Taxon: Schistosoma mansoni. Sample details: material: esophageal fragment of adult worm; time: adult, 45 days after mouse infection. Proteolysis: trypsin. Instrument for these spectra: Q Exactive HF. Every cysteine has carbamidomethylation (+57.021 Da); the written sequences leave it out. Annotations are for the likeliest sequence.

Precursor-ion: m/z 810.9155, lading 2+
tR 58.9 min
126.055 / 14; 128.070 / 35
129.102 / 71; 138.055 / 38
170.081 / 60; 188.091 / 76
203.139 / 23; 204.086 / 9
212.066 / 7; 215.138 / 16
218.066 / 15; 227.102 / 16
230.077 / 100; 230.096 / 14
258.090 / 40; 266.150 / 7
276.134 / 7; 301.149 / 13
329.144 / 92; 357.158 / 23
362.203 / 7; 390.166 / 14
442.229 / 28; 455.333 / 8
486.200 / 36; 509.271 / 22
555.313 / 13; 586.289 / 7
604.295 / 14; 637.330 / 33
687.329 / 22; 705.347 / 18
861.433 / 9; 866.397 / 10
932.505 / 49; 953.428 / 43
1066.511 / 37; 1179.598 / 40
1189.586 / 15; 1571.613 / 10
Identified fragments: 362.20 y3 +QSK, 509.27 y4 +F, 637.33 y6 +GA, 866.40 y8 +ND, 953.43 y9 +S, 1066.51 y10 +L, 1179.60 y11 +L, 230.08 b2 +DN, 329.14 b3 +V, 442.23 b4 +I, 555.31 b5 +L, 129.10 y1-H2O, 212.07 b2-H2O, 301.15 a3, 276.13 GAF internal
Possible identities:
- DNVILLSNDGAFQSK [99%]
Precursor mass error: +0.6 ppm
Share of listed intensity explained: 47%
Backbone bonds with an ion: 9 of 14
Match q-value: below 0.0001
Protein: Transforming growth factor-beta-induced protein ig-h3 (A0A3Q0KT37)
Organism: Schistosoma mansoni
Neutral mass: 1619.816 Da